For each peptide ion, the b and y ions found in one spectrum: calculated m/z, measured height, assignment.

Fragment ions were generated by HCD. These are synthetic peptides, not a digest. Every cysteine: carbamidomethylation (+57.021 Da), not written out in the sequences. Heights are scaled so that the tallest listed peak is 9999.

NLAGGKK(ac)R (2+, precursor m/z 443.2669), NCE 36
```text
[175.12,1000] (y1)
[228.13,2199] (b2)
[265.67,500] (y4²⁺)
[294.18,1400] (y5²⁺)
[299.17,700] (b3)
[329.70,2400] (y6²⁺)
[345.22,600] (y2)
[386.25,500] (y7²⁺)
[473.32,200] (y3)
[530.34,900] (y4)
[587.36,6098] (y5)
[658.40,9999] (y6)
[771.48,300] (y7)
```

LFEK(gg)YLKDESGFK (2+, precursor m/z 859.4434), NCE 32
```text
[147.11,3999] (y1)
[261.16,4199] (b2)
[294.18,2199] (y2)
[351.20,2400] (y3)
[390.20,1000] (b3)
[438.23,3601] (y4)
[567.28,3701] (y5)
[632.34,1800] (b4)
[664.85,3501] (y10²⁺)
[682.30,6401] (y6)
[729.37,4599] (y11²⁺)
[795.40,2500] (b5)
[802.90,6298] (y12²⁺)
[810.40,6201] (y7)
[908.49,1800] (b6)
[923.48,6899] (y8)
[1086.55,9999] (y9)
[1151.61,1300] (b8)
[1280.65,900] (b9)
[1328.68,1899] (y10)
[1424.71,600] (b11)
[1457.73,2099] (y11)
[1571.77,400] (b12)
```

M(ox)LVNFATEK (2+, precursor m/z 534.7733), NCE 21
```text
[147.11,600] (y1)
[261.13,6098] (b2)
[276.16,500] (y2)
[360.20,4699] (b3)
[377.20,1200] (y3)
[404.71,400] (y7²⁺)
[448.24,1000] (y4)
[474.24,600] (b4)
[595.31,1500] (y5)
[621.31,500] (b5)
[692.34,500] (b6)
[709.35,7900] (y6)
[793.39,200] (b7)
[808.42,9999] (y7)
[921.50,1200] (y8)
```

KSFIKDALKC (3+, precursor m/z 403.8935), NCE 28
```text
[179.05,9999] (y1)
[216.13,833] (b2)
[307.14,6108] (y2)
[360.21,555] (b6²⁺)
[363.20,1111] (b3)
[367.70,1666] (y6²⁺)
[420.23,2776] (y3)
[424.24,1388] (y7²⁺)
[476.29,1388] (b4)
[491.26,2500] (y4)
[497.77,1388] (y8²⁺)
[541.29,5552] (y9²⁺)
[604.38,278] (b5)
[606.29,4166] (y5)
[734.39,1944] (y6)
[847.47,833] (y7)
[903.53,555] (b8)
```

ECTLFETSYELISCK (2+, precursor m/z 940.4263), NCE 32
```text
[147.11,1100] (y1)
[290.08,3798] (b2)
[307.14,2700] (y2)
[391.13,4599] (b3)
[394.18,9999] (y3)
[504.21,800] (b4)
[507.26,4599] (y4)
[620.34,3501] (y5)
[651.28,400] (b5)
[749.39,2300] (y6)
[780.32,200] (b6)
[912.45,2600] (y7)
[999.48,4099] (y8)
[1100.53,7001] (y9)
[1229.57,7597] (y10)
[1376.64,9198] (y11)
[1489.72,1999] (y12)
[1590.77,1800] (y13)
```

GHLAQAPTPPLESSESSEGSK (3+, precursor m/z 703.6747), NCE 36
```text
[147.11,1200] (y1)
[195.09,4199] (b2)
[234.14,800] (y2)
[254.14,100] (b5²⁺)
[289.66,200] (b6²⁺)
[291.17,2800] (y3)
[308.17,3501] (b3)
[338.18,300] (b7²⁺)
[379.21,2400] (b4)
[388.71,300] (b8²⁺)
[420.21,900] (y4)
[437.23,2199] (b9²⁺)
[485.76,200] (b10²⁺)
[507.27,3501] (b5)
[578.30,8798] (b6)
[594.27,2300] (y6)
[618.78,2199] (y12²⁺)
[667.31,9999] (y13²⁺)
[675.36,400] (b7)
[723.32,1300] (y7)
[776.40,2500] (b8)
[810.35,1999] (y8)
[897.38,4099] (y9)
[1026.42,3501] (y10)
[1139.51,2099] (y11)
[1236.56,4599] (y12)
[1333.61,1100] (y13)
[1434.66,100] (y14)
```

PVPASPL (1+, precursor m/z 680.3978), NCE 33
```text
[132.10,100] (y1)
[197.13,2099] (b2)
[229.15,8998] (y2)
[294.18,700] (b3)
[316.19,5297] (y3)
[365.22,1100] (b4)
[387.22,200] (y4)
[452.25,2600] (b5)
[484.28,9999] (y5)
[583.34,500] (y6)
```

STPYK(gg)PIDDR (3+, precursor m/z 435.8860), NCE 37
```text
[175.12,4099] (y1)
[189.09,2099] (b2)
[290.15,7699] (y2)
[308.16,500] (y5²⁺)
[405.17,3200] (y3)
[429.23,400] (y6²⁺)
[510.76,100] (y7²⁺)
[518.26,1200] (y4)
[559.29,300] (y8²⁺)
[615.31,9999] (y5)
[857.45,1500] (y6)
[1020.51,1100] (y7)
```